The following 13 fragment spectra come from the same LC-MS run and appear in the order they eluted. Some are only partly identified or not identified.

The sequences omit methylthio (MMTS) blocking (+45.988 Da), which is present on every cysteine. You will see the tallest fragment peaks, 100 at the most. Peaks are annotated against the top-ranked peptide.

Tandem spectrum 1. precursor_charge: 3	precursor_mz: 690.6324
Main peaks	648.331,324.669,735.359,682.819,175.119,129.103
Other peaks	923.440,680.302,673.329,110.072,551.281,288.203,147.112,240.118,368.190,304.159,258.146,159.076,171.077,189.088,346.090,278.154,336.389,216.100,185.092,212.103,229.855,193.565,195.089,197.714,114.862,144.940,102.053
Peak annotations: 159.08 int(AS), 171.08 int(ST-H2O), 175.12 y1, 185.09 b3-H2O^2, 189.09 int(ST), 216.10 int(SQ), 258.15 b2, 324.67 y6^2, 368.19 y7^2, 551.28 y5, 648.33 y6, 735.36 y7, 923.44 y9
ID: KEEESQNDDASTSPSTSTR at M+1
ID confidence: 0.50
Other candidates: KEEESQN[+0.9840]DDASTSPSTSTR - 0.30; KEEESQ[+0.9840]NDDASTSPSTSTR - 0.05
Observed mass: 2068.875 Da (M+1 peak)

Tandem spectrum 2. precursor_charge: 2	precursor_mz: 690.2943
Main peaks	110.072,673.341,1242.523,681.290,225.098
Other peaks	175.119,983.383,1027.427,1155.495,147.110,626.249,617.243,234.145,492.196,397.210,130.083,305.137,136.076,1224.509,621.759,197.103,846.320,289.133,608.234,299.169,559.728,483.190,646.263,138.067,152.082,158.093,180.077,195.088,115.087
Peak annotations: 110.07 Imm-H, 136.08 Imm-Y, 197.10 a2, 225.10 b2, 234.15 y2, 397.21 y3, 483.19 b9-H2O^2, 492.20 b9^2, 608.23 b11-H2O^2, 617.24 b11^2, 681.29 precursor-H2O^2, 983.38 b9, 1027.43 y9, 1155.50 y10, 1224.51 y11-H2O, 1242.52 y11
ID: HSQGTFTSDYSK with a sodium ion in place of a proton (+21.982 Da); the site is not settled
ID confidence: 0.90
Protein: Pro-glucagon (GCG, P68259); Observed mass: 1378.574 Da

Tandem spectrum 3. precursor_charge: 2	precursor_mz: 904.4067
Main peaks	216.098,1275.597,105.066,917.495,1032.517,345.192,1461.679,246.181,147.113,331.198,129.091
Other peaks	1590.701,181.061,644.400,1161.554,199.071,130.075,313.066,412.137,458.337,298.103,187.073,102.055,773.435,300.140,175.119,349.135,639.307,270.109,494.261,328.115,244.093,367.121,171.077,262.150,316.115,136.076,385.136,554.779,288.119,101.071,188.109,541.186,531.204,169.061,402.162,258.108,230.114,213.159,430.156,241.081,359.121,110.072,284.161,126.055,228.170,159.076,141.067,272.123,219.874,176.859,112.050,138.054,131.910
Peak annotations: 101.07 Imm-Q, 102.06 Imm-E, 147.11 y1, 159.08 int(EG-CO), 169.06 int(EG-H2O), 187.07 int(EG), 199.07 b2-NH3, 213.16 int(LV), 216.10 b2, 228.17 y2-H2O, 230.11 int(QE-CO), 244.09 int(EN), 246.18 y2, 258.11 int(QE), 298.10 int(EGE-H2O), 316.12 int(EGE), 328.12 b3-NH3, 359.12 int(NED), 385.14 b4-NH3, 402.16 b4, 430.16 int(EGEN), 458.34 y4, 531.20 b5, 644.40 y6, 773.44 y7, 917.50 y9, 1032.52 y10, 1161.55 y11, 1275.60 y12, 1461.68 y14, 1590.70 y15
ID: SQEGENEDGSEGELVVK at M+2
ID confidence: 0.99
Chemical formula: C72H116N20O34; Share of listed intensity explained: 61%; Protein: phosphatidylinositol-3,4,5-trisphosphate 5-phosphatase (INPP5D, A0A8V0ZTL7); Observed mass: 1806.799 Da (M+2 peak); Order taken from the database: S1-Q2, G9-S10, G12-E13, L14-V15

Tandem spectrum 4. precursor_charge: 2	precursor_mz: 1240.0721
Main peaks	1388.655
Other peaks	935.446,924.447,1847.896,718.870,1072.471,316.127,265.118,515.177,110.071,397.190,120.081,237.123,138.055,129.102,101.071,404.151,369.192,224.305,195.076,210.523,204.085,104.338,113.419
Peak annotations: 129.10 y1-H2O, 316.13 b2, 397.19 b3-H2O, 924.45 y19^2, 1072.47 b10-H2O, 1388.66 y14, 1847.90 y19
ID: EWVESMGGTIPPAPASTSTDETSK at M+1
ID confidence: 0.60
Observed mass: 2478.130 Da (M+1 peak)

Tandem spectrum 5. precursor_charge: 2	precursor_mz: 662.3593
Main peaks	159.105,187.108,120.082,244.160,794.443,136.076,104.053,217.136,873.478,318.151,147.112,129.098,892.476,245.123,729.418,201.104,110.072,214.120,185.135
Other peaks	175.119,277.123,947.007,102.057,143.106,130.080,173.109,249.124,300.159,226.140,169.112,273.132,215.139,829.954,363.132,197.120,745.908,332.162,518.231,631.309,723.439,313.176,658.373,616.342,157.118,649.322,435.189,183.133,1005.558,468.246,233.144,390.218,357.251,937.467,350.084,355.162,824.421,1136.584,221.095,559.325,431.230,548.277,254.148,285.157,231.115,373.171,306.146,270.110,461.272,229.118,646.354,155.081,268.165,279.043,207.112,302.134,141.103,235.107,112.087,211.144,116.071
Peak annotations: 104.05 Imm-M, 136.08 Imm-Y, 147.11 y1, 187.11 b2, 302.13 int(AET), 306.15 int(YAA), 318.15 b3, 357.25 y3, 373.17 int(AAET), 431.23 b4, 435.19 int(YAAE), 658.37 y6, 729.42 y7, 892.48 y8, 1005.56 y9, 1136.58 y10
ID: SVMLYAAETIPK at M+1
ID confidence: 0.99
Chemical formula: C60H99N13O18S; Share of listed intensity explained: 26%; Protein: Signal recognition particle 19 kDa protein (SRP19, A0A8V0XT91); Observed mass: 1322.704 Da (M+1 peak); Order taken from the database: S1-V2, A7-T9, I10-P11

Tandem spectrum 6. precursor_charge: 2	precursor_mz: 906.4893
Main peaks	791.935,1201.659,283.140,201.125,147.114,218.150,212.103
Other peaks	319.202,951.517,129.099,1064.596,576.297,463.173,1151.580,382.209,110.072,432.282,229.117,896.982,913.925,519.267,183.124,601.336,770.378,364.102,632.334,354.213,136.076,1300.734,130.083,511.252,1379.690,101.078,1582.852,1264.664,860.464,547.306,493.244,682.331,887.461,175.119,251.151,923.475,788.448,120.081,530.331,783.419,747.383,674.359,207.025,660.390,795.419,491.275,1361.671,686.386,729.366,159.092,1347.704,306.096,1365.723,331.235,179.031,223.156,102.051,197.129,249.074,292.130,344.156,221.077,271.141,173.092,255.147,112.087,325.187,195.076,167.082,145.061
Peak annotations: 110.07 Imm-H, 136.08 Imm-Y, 147.11 y1, 173.09 int(TA), 197.13 int(VP), 201.13 a2, 212.10 int(PN), 218.15 y2, 223.16 int(HL-CO), 229.12 b2, 251.15 int(HL), 283.14 int(PNA), 292.13 int(YQ), 319.20 y3, 382.21 int(VPNA), 432.28 y4, 493.24 b5-H2O, 511.25 b5, 519.27 int(PNAVH), 547.31 y5, 576.30 b10^2, 601.34 y10^2, 660.39 y6, 686.39 y12^2, 729.37 b7-H2O, 747.38 b7, 783.42 y14-NH3^2, 788.45 y7, 791.94 y14^2, 860.46 b8, 896.98 precursor-H2O^2, 951.52 y8, 1064.60 y9, 1151.58 b10, 1201.66 y10, 1264.66 b11, 1300.73 y11, 1361.67 b12-H2O, 1379.69 b12, 1582.85 y14
ID: EVPNAVHLYQLDITAK at M+1
ID confidence: 0.99
Chemical formula: C82H131N21O25; Share of listed intensity explained: 72%; Protein: NADH dehydrogenase [ubiquinone] 1 alpha subcomplex subunit 6 (NDUFA6, A0A1D5P4B1); Observed mass: 1810.964 Da (M+1 peak); Order taken from the database: E1-V2, P3-N4

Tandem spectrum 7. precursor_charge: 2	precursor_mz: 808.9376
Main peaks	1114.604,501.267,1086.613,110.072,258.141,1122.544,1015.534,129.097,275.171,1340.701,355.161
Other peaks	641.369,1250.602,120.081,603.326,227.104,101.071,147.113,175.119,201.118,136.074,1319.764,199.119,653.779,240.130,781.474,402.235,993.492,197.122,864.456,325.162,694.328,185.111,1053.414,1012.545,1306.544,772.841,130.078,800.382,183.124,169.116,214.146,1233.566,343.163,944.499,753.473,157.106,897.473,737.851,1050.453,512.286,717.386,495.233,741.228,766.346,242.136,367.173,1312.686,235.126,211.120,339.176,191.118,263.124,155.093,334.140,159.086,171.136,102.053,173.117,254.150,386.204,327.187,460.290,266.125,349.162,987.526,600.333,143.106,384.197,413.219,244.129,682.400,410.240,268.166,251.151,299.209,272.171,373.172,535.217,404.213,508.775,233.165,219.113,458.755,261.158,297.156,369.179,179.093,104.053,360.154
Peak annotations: 101.07 Imm-Q, 120.08 Imm-F, 147.11 y1, 191.12 a2, 219.11 b2, 268.17 int(AVP), 275.17 y2, 334.14 b3, 355.16 int(PEQ), 386.20 y3-H2O, 404.21 y3, 413.22 int(PPFA), 501.27 y4, 512.29 int(PPFAV), 600.33 y5, 603.33 b5, 641.37 y11^2, 944.50 b8, 1012.55 y9, 1015.53 b9, 1086.61 a10, 1114.60 b10, 1340.70 b12
ID: AFDLRPPFAVPEQK at M+2
ID confidence: 0.99
Chemical formula: C76H115N19O20; Share of listed intensity explained: 40%; Observed mass: 1615.861 Da (M+2 peak); Order taken from the database: A1-F2, L4-R5, P6-F8

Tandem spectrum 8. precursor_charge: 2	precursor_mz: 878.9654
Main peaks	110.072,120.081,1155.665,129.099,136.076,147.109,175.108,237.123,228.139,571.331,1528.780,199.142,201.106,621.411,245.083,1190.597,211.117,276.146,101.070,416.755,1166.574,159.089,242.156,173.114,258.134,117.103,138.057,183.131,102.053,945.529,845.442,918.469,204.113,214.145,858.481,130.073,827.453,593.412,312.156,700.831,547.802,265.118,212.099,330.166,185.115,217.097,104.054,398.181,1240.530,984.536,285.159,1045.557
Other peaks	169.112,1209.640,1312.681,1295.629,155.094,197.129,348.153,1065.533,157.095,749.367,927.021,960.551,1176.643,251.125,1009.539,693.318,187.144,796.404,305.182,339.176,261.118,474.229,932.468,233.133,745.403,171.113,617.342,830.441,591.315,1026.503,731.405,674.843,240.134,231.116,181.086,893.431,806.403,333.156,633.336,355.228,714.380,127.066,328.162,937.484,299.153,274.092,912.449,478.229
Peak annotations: 101.07 Imm-Q, 102.05 Imm-E, 617.34 y5, 745.40 y6, 858.48 y7, 945.53 y8, 1155.67 y10, 1528.78 y14
ID: VQDGNSPLSLQDLIEK at M+1
ID confidence: 0.70
Observed mass: 1755.916 Da (M+1 peak)

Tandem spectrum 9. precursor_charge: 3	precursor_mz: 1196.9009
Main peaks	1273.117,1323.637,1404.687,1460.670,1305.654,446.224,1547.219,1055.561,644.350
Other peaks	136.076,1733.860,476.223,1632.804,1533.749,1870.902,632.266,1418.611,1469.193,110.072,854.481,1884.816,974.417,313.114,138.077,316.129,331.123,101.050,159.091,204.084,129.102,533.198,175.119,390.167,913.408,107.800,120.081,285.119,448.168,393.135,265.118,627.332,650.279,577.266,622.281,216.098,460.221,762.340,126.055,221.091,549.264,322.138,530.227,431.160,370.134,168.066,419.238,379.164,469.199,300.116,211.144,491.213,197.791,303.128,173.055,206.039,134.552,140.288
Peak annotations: 110.07 Imm-H, 120.08 Imm-F, 136.08 Imm-Y, 173.06 b2, 175.12 y1, 211.14 int(PL), 221.09 int(YG), 265.12 int(TY), 303.13 a4, 313.11 b4-H2O, 322.14 int(GTY), 331.12 b4, 390.17 int(PYE), 419.24 y3, 491.21 int(TPYE), 533.20 b6-H2O, 622.28 a7, 627.33 y6-NH3, 632.27 b7-H2O, 644.35 y6, 650.28 b7, 854.48 y8, 1055.56 y11, 1273.12 y24^2, 1305.65 y13, 1323.64 y25^2, 1460.67 y27-NH3^2, 1469.19 y27^2, 1533.75 y15, 1547.22 b30-H2O^2, 1733.86 y17
ID: GDGTYGVQYTPYEEGVHTVEVSYGGSPLPAGPFR at M+2
ID confidence: 0.90
Chemical formula: C162H232N40O53; Share of listed intensity explained: 62%; Observed mass: 3587.681 Da (M+2 peak); Order taken from the database: G1-D2, G3-T4, Y5-V7, Q8-Y9, P11-H17, T18-V19, E20-V21, S22-Y23, G24-S26, P27-L28, P29-G31, P32-F33

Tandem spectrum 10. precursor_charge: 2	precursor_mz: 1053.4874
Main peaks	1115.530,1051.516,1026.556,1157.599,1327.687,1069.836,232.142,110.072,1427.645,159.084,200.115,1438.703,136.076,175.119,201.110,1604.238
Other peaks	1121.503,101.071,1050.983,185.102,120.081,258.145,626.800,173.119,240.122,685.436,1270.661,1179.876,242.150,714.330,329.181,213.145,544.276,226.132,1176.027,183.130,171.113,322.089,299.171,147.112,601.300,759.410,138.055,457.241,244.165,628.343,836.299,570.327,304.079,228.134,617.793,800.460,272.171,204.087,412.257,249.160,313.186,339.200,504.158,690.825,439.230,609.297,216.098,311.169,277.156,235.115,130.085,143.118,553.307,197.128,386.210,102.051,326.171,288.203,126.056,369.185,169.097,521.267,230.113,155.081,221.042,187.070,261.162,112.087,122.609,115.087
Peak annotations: 101.07 Imm-Q, 112.09 Imm-R-NH3, 175.12 y1, 221.04 b2, 288.20 y2, 299.17 int(QGI), 304.08 b3-H2O, 322.09 b3, 504.16 b5-H2O, 685.44 y6, 800.46 y7, 836.30 b8, 1026.56 y9, 1157.60 y10, 1327.69 y12
ID: ACTAEEQGIMPEDLANVIR
ID confidence: 0.99
Chemical formula: C86H144N24O31S3; Share of listed intensity explained: 24%; Protein: Guanine nucleotide-binding protein G(i) subunit alpha-2 (GNAI2, P50147); Observed mass: 2104.960 Da; Order taken from the database: A1-C2, A4-Q7, P11-E12, L14-V17

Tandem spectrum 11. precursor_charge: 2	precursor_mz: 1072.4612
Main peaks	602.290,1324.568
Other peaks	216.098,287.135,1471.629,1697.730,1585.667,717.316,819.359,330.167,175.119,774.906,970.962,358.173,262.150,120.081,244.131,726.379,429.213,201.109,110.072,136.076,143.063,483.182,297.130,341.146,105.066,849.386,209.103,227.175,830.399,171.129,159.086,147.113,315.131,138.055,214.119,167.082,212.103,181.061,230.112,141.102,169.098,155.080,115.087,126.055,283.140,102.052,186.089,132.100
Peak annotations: 120.08 Imm-F, 175.12 y1, 212.10 int(PN), 214.12 int(AAA), 216.10 b2, 262.15 y2, 287.14 b3, 315.13 int(AEN), 330.17 int(TID), 341.15 b4-NH3, 358.17 b4, 429.21 b5, 602.29 y5, 717.32 y6, 819.36 b8, 830.40 y7, 1324.57 y11, 1471.63 y12, 1585.67 y13
ID: SQAAAENFPFCTIDPNESR at M+1
ID confidence: 0.99
Chemical formula: C90H135N25O32S2; Share of listed intensity explained: 71%; Protein: Obg-like ATPase 1 (OLA1, Q5ZM25); Observed mass: 2142.908 Da (M+1 peak); Order taken from the database: S1-Q2, P9-T12, P15-E17

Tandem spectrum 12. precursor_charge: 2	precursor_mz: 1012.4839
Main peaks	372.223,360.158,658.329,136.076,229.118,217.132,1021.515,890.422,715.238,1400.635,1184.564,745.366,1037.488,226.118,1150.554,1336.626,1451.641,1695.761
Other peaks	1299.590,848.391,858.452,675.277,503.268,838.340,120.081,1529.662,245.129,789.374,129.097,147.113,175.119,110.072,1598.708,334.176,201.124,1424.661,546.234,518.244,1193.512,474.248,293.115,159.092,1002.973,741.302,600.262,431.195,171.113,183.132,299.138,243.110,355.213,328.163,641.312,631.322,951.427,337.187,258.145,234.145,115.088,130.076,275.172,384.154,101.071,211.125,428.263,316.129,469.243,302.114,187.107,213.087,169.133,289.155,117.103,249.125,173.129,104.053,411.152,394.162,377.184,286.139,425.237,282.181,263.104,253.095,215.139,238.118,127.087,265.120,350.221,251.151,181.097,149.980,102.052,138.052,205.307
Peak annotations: 101.07 Imm-Q, 104.05 Imm-M, 120.08 Imm-F, 136.08 Imm-Y, 147.11 y1, 159.09 Imm-W, 201.12 a2, 229.12 b2, 258.15 y2-NH3, 275.17 y2, 360.16 int(PFD), 372.22 y3, 425.24 b4, 503.27 y4, 546.23 int(PFDW), 631.32 y5, 675.28 int(PFDWE), 745.37 y6, 838.34 int(PFDWEY), 848.39 y13^2, 858.45 y7, 1002.97 precursor-H2O^2, 1021.52 y8, 1150.55 y9, 1336.63 y10, 1451.64 y11, 1598.71 y12, 1695.76 y13
ID: IDVPFDWEYINQMPQK at M+1
ID confidence: 0.99
Chemical formula: C94H135N21O27S; Share of listed intensity explained: 49%; Protein: Apolipoprotein B (APOB, P11682); Observed mass: 2022.953 Da (M+1 peak); Order taken from the database: I1-D2

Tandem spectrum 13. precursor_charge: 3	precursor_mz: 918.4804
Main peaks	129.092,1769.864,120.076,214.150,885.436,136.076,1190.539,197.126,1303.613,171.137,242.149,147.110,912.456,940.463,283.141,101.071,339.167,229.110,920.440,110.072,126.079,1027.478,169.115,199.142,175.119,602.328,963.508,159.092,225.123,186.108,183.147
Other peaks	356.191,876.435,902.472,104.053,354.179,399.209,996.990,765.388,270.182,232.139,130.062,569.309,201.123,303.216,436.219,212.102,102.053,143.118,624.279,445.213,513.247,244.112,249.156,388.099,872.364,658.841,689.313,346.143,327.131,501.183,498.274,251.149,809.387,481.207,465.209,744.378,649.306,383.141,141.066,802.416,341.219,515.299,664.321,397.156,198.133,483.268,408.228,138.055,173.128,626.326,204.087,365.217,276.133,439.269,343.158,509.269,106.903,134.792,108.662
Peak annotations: 101.07 a1, 104.05 Imm-M, 136.08 Imm-Y, 147.11 y1, 225.12 b2-NH3, 242.15 b2, 270.18 int(GLV), 283.14 int(PAN), 303.22 y2, 339.17 b3-NH3, 341.22 int(LVQ), 356.19 b3, 436.22 b4-NH3, 498.27 y4-NH3, 515.30 y4, 602.33 y5, 624.28 b6-NH3, 626.33 int(PMGLVQ), 744.38 y12^2, 765.39 y6, 876.44 y15-H2O^2, 885.44 y15^2, 912.46 y7, 940.46 y16-H2O^2, 963.51 b9-H2O, 1027.48 y8, 1190.54 y9, 1303.61 y10, 1769.86 y15
ID: QINPMGLVQPANAILYDFYSPDRK at M+3
ID confidence: 0.90
Chemical formula: C125H192N32O36S; Share of listed intensity explained: 43%; Observed mass: 2752.419 Da (M+3 peak); Order taken from the database: Q1-I2, P4-Q9, P10-N12, A13-I14, P21-D22

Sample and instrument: The sample originates from Gallus gallus. The study asks how chicken astrovirus infection, linked to white chick syndrome, changes the spleen proteome. Twenty-one-day-old specific-pathogen-free White Leghorn chickens were orally infected with the virus or given PBS, and spleens taken 4 days later were compared by label-free quantitative proteomics and integrated with earlier RNA-seq data. Sample details: strain: specific-pathogen-free White Leghorn; material: spleen; time: 4 days post-infection. Enzymatic digestion was performed using trypsin. Spectra were acquired on Q Exactive.